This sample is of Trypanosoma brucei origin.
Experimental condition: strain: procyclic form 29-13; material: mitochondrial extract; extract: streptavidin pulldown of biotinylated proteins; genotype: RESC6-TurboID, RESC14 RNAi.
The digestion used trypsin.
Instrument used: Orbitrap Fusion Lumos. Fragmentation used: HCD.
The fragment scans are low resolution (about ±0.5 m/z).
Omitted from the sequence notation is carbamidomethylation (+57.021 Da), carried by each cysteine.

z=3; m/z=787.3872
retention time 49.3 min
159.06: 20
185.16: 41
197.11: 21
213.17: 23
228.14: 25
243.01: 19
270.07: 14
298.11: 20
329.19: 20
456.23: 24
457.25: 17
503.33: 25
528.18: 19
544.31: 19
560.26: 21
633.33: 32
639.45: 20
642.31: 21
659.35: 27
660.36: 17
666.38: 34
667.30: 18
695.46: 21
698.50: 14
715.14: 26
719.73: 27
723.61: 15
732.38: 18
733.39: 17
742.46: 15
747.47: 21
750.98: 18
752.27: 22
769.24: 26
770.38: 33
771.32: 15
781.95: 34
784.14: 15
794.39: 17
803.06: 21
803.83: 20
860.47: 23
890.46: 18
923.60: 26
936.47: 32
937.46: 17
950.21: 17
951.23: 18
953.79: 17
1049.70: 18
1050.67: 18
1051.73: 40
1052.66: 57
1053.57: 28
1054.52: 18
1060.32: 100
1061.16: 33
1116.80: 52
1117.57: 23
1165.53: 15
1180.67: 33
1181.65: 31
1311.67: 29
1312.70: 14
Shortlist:
1. KIGYSEEEIMKEEQYLTNR (very high, 99%)
PTMs: none
Formula: C102H162N26O36S
Error: +1.4 ppm
Share of listed intensity explained: 36%
Bond coverage: 11 of 18
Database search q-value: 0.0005
Stretches of unproven order: G3-Y4, S5-E8, L16-R19
Peak assignments: 503.33 = y4+ | 666.38 = y5+ | 794.39 = y6+ | 923.60 = y7+ | 1052.66 = y8+ | 1180.67 = y9+ | 1311.67 = y10+ | 950.21 = y15++ | 1060.32 = y17++ | 1116.80 = y18++ | 936.47 = b8+ | 1049.70 = b9+ | 719.73 = b12++ | 784.14 = b13++ | 667.30 = y5+ 13C | 937.46 = b8+ 13C | 1053.57 = y8+ 13C | 1312.70 = y10+ 13C